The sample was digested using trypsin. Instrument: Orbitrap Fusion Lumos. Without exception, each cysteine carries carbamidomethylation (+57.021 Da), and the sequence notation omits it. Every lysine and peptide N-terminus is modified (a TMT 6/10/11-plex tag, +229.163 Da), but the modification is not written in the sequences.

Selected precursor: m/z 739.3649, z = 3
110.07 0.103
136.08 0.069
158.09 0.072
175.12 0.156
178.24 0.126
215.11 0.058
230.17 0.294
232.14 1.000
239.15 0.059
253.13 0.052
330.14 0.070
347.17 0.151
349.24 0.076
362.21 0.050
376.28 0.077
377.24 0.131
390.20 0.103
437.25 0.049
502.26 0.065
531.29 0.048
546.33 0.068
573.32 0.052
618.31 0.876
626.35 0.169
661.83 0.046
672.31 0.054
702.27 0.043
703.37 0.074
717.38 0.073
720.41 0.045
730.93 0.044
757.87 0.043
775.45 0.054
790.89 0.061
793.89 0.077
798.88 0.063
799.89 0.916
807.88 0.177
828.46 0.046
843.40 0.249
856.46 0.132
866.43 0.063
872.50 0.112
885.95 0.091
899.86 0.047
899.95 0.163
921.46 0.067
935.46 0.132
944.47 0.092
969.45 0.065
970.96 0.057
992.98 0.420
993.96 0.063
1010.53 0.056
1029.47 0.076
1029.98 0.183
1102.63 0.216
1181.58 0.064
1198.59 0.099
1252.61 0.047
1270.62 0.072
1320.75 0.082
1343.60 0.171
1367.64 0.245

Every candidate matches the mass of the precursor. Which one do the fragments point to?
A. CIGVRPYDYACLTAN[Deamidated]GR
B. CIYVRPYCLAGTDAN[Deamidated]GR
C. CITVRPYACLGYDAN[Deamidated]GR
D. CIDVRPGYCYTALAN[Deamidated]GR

D. The matched b and y ions number 7 for A, 7 for B, 7 for C and 18 for D.

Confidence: 99%
Annotation: 232.14 is y2; 799.89 is y14 2+; 618.31 is b3; 992.98 is b15 2+; 230.17 is whole tag; 843.40 is b12 2+; 807.88 is b11 2+; 1343.60 is y12; 899.95 is b13 2+; 175.12 is y1; 347.17 is y3; 935.46 is b14 2+; 856.46 is b5-NH3; 390.20 is b1; 703.37 is y7; 717.38 is b4; 158.09 is y1-NH3; 330.14 is y3-NH3; 136.08 is Y immonium; 798.88 is b11-H2O 2+; 866.43 is y8; 790.89 is y14-H2O 2+; 215.11 is y2-NH3; 1010.53 is b7-NH3; 672.31 is y12 2+; 362.21 is a1; 437.25 is b5 2+; 531.29 is y5